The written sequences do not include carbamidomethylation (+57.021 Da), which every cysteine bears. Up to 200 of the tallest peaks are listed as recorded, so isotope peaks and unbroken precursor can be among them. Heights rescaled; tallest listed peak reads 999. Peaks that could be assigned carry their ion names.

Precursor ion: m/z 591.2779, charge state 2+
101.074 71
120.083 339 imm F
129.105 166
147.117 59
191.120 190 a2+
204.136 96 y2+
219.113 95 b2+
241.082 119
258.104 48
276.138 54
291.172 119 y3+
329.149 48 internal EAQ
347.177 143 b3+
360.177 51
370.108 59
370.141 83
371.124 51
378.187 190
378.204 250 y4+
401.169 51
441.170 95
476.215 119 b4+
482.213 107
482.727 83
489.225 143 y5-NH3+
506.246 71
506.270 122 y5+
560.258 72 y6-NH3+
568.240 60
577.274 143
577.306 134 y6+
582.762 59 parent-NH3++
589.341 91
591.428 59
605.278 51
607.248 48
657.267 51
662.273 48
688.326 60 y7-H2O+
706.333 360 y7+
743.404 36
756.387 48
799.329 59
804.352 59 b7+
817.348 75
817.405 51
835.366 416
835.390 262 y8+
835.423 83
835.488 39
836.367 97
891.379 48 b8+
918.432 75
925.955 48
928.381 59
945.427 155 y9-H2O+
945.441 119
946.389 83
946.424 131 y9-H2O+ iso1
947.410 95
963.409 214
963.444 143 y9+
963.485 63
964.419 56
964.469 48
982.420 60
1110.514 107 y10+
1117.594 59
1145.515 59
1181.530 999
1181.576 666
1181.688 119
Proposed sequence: AFQEEAQSSGK
Match confidence: high, 99%
Other contenders: n/a
Elemental formula: C49H76N14O20
Calculated mass: 1180.5360 Da
Error: +4.4 ppm
Bond coverage: 9 of 10
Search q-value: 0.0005
Protein: Chitotriosidase-1 (Chit1, Q9D7Q1)
Location: 165-175
Species: Mus musculus
Measured neutral mass: 1180.541 Da

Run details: The biological material was derived from Mus musculus. The protease here was trypsin. For these measurements the instrument was TripleTOF 5600.